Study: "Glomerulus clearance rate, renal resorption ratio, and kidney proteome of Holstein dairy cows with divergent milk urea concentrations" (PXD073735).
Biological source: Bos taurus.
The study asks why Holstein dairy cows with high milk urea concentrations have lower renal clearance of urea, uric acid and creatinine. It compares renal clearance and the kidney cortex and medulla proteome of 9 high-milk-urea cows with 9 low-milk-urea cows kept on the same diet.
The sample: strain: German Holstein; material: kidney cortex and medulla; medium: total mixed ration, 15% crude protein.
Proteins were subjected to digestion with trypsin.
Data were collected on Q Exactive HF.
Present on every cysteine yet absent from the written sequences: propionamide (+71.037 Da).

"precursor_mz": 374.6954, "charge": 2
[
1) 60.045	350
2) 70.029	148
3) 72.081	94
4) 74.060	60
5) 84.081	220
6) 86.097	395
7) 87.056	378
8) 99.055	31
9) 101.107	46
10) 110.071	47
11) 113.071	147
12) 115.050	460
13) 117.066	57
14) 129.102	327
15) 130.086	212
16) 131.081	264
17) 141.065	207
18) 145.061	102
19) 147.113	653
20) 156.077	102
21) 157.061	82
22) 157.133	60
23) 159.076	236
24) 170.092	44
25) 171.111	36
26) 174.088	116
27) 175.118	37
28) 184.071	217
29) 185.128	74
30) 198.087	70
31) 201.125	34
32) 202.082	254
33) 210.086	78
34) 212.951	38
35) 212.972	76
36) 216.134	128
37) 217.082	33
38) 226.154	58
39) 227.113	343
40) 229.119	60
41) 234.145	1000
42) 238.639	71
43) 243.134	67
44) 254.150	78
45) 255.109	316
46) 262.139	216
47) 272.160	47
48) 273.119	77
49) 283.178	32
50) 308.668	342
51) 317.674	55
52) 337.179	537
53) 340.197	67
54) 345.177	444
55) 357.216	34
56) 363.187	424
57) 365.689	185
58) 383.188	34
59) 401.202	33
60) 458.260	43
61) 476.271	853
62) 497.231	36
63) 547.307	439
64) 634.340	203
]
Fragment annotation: 147.11 [y1], 234.15 [y2], 363.19 [y3], 476.27 [y4], 238.64 [y4^2], 547.31 [y5], 634.34 [y6], 317.67 [y6^2], 115.05 [b2], 202.08 [b3], 273.12 [b4], 129.10 [y1-18], 130.09 [y1-17], 216.13 [y2-18], 345.18 [y3-18], 458.26 [y4-18], 308.67 [y6-18^2], 337.18 [y7-18^2], 184.07 [b3-18], 255.11 [b4-18], 497.23 [b6-18], 87.06 [a2], 174.09 [a3], 365.69 [p-18^2], 117.07 [internal-GS-28], 131.08 [internal-SA-28], 141.07 [internal-SA-18], 145.06 [internal-GS], 157.13 [internal-AI-28], 159.08 [internal-SA], 185.13 [internal-AI], 217.08 [internal-ES], 243.13 [internal-IE], 254.15 [internal-SAI-18], 272.16 [internal-SAI], 401.20 [internal-SAIE], 60.05 [S immonium], 84.08 [K-17 immonium], 86.10 [L/I immonium], 101.11 [K immonium]
Likeliest peptide: GGSAIESK
Confidence: high, 99%
Molecular formula: C30H53N9O13
Mass error: -0.0 ppm
Explained intensity: 84%
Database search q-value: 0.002
Protein match: Fibrinogen alpha chain (FGA, P02672)
Position in protein: 561-568
Taxon: Bos taurus
Observed mass: 747.376 Da